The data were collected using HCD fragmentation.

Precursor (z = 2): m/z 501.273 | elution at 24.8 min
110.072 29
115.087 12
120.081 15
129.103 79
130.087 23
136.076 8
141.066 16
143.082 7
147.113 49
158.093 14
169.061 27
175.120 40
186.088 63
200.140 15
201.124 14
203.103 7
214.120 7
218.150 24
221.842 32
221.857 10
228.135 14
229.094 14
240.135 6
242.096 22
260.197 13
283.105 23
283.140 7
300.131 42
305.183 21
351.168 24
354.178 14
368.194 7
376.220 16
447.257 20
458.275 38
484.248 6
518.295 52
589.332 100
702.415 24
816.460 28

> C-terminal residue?
Lysine (K)

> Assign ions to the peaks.
147.113 y1 +K, 218.150 y2 +A, 305.183 y3 +S, 376.220 y4 +A, 447.257 y5 +A, 518.295 y6 +A, 589.332 y7 +A, 702.415 y8 +L, 816.460 y9 +N, 186.088 b2 +AN, 300.131 b3 +N, 484.248 b5 +LA, 129.103 y1-18, 130.087 y1-17, 200.140 y2-18, 201.124 y2-17, 169.061 b2-17, 283.105 b3-17, 158.093 a2, 115.087 int AA-28, 143.082 int AA, 214.120 int AAA, 228.135 int NL, 229.094 int NN

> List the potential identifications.
ANNLAAAASAK (firm)

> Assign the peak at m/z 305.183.
m/z 305.183, ion y3, the last 3 residues (SAK), charge 1+.

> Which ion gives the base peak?
Assignment for m/z 589.332: y7, i.e. the last 7 residues (AAAASAK), charge 1+.

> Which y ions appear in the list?
y1, y2, y3, y4, y5, y6, y7, y8 and y9.

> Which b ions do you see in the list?
b2, b3 and b5.